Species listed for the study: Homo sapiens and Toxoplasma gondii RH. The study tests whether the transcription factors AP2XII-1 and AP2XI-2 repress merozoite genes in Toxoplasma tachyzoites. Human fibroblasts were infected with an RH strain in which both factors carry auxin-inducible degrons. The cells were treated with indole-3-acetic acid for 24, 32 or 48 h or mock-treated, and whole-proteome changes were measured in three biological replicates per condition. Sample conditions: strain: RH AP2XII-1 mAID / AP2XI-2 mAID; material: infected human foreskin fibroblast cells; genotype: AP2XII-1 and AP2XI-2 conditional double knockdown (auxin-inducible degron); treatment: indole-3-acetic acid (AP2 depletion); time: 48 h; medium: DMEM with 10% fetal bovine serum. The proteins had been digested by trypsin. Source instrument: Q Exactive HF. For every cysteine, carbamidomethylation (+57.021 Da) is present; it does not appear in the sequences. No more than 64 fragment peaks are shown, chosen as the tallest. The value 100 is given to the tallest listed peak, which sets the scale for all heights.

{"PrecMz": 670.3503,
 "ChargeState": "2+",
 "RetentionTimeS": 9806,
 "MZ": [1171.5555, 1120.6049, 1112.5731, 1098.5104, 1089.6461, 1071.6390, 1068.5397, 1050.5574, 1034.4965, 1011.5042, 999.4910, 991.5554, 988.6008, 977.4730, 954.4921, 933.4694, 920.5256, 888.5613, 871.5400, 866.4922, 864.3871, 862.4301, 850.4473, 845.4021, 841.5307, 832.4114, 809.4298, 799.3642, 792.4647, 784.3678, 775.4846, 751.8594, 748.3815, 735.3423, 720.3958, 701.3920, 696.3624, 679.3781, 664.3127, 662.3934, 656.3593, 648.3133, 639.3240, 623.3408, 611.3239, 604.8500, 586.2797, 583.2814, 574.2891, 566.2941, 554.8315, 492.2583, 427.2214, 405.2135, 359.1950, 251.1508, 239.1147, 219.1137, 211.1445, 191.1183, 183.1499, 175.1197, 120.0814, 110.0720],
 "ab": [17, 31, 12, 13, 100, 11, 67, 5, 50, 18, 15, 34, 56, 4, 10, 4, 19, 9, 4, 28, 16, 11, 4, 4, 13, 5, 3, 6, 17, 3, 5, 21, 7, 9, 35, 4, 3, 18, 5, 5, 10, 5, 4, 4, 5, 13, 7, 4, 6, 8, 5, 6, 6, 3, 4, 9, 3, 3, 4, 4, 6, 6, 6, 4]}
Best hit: GTIGGSFPSLEFK
Confidence in the match: fairly high
Modified residues: none
Calculated mass: 1338.6820 Da
Precursor error: +3.0 ppm
Matched intensity: 18%
Backbone bonds with an ion: 5 of 12
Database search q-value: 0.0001
From protein: AMP-binding enzyme domain-containing protein (BN1205_004020, B9QDD7)
Location: 565-577
Species: Toxoplasma gondii
Precursor neutral mass: 1338.686 Da
Order not shown by the fragments: G1-I3, S6-F7, S9-K13
Ion assignments: 1068.5397 (y10), 720.3958 (y6), 1011.5042 (y9), 954.4921 (y8), 120.0814 (Imm-F), 623.3408 (y5), 850.4473 (y7-NH3), 405.2135 (y3-H2O)